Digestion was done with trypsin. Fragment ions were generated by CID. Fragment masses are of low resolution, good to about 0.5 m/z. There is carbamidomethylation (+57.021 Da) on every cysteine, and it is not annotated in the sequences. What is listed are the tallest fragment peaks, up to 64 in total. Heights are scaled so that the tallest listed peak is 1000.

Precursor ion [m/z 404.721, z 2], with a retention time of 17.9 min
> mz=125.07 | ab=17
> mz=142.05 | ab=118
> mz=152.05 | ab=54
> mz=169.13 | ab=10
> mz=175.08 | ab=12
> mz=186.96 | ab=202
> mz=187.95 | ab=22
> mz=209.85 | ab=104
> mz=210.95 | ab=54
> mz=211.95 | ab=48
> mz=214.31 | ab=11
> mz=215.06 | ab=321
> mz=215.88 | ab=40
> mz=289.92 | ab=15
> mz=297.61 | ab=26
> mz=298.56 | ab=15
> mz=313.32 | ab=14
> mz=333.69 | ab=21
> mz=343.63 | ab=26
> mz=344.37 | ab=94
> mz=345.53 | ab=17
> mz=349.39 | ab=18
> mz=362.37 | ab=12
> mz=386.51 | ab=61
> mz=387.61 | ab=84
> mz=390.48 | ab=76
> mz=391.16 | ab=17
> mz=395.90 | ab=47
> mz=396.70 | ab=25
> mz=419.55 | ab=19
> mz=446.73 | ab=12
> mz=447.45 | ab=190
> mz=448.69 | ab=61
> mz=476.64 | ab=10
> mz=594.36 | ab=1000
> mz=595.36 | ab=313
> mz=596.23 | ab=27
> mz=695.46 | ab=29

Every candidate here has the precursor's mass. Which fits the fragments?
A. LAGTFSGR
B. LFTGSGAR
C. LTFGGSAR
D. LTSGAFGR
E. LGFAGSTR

Which one? C, LTFGGSAR. For the b and y ions, the match counts are 3 for A, 6 for B, 10 for C, 5 for D and 4 for E.

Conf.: near certain
Annotated peaks: {"y4-H2O++": 186.96, "b2": 215.06, "b3-H2O": 344.37, "y4": 390.48, "parent-H2O++": 395.90, "y5": 447.45, "y6": 594.36, "y6 isotope": 595.36, "y7": 695.46}